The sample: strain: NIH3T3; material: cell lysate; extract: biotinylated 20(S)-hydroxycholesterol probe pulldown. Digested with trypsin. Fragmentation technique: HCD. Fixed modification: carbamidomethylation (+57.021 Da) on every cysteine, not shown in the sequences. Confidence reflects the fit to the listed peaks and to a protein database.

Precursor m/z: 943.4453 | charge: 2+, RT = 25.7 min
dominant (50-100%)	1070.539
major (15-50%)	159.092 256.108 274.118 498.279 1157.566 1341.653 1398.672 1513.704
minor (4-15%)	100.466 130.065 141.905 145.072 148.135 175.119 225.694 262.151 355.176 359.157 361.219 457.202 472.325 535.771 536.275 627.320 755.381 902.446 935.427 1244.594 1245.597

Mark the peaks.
{"175.119": "y1", "262.151": "y2", "361.219": "y3", "498.279": "y4", "627.320": "y5", "755.381": "y6", "902.446": "y7", "1070.539": "y9", "535.771": "y9 2+", "1157.566": "y10", "1244.594": "y11", "1341.653": "y12", "1398.672": "y13", "1513.704": "y14", "274.118": "b2", "256.108": "b2-H2O", "355.176": "b3-H2O", "359.157": "internal SVDG", "159.092": "Imm-W", "536.275": "y9 2+ M+1", "1245.597": "y11 M+1"}

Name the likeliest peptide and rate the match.
WSVDGPSSPAFQEHVSR - 0.99

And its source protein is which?
Lanosterol synthase (Lss, Q8BLN5), residues 349 to 365.

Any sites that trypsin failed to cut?
None.

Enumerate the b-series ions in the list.
b2.